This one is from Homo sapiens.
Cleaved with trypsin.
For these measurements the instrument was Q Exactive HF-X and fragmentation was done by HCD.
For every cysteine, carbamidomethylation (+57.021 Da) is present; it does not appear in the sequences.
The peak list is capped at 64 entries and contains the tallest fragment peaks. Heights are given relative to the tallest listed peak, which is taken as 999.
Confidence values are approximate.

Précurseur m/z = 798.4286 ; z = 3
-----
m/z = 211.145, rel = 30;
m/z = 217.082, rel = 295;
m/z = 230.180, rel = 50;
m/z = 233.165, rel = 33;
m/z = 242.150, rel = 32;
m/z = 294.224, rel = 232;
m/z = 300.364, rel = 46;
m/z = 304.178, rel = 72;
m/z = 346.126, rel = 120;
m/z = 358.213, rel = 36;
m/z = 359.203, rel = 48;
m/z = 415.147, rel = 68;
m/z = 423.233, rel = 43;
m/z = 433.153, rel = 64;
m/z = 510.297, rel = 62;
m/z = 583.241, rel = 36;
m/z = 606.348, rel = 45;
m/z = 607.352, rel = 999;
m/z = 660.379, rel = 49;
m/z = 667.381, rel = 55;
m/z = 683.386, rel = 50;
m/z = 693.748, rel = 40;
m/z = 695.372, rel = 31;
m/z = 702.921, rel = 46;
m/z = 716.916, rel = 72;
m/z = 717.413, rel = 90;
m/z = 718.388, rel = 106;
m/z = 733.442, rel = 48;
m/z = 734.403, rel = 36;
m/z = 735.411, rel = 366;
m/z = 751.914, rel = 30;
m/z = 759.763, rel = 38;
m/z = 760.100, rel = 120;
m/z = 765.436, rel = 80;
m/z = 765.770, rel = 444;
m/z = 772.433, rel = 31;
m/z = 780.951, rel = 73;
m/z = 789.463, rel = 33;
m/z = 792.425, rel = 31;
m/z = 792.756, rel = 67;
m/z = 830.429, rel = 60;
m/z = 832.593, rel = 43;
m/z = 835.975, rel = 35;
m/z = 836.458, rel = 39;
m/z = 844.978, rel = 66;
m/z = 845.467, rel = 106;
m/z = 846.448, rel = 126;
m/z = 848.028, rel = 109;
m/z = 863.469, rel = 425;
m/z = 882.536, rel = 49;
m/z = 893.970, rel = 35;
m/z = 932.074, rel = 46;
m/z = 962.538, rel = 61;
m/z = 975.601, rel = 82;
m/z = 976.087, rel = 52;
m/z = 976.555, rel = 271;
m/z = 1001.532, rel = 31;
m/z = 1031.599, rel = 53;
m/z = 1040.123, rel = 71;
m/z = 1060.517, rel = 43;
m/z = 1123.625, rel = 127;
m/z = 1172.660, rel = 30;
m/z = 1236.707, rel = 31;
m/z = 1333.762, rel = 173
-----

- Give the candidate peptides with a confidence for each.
  SEESVS[Phospho]PK[Label:2H(4)]K[Label:2H(4)]PLFLQQPSELR[Label:13C(6)] [firm]

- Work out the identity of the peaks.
  211.145  int(PL)
217.082  b2+
230.180  int(PK[Label:2H(4)])
242.150  int(LQ)
294.224  y2+
304.178  y5++
346.126  b3+
358.213  int(PLF)
359.203  y6-H2O++
415.147  b4-H2O+
423.233  y7-H2O++
433.153  b4+
510.297  y4+
607.352  y5+
660.379  b12-H3PO4++
667.381  y11++
683.386  y17+++
716.916  b13-H3PO4++
717.413  b13-H3PO4++ iso1
718.388  y6-NH3+
733.442  y12++
735.411  y6+
765.770  parent-H3PO4+++
780.951  b14-H3PO4++
792.425  parent-H2O+++
792.756  parent-NH3+++
830.429  b8-H3PO4+
844.978  b15-H3PO4++
845.467  y7-H2O+
846.448  y7-NH3+
848.028  y14++
863.469  y7+
882.536  y15-H3PO4++
893.970  b15++
932.074  y16-H3PO4++
962.538  b9-H3PO4+
975.601  y17-H3PO4++
976.555  y8+
1001.532  b18-H3PO4++
1040.123  y18-H3PO4++
1060.517  b9+
1123.625  y9+
1236.707  y10+
1333.762  y11+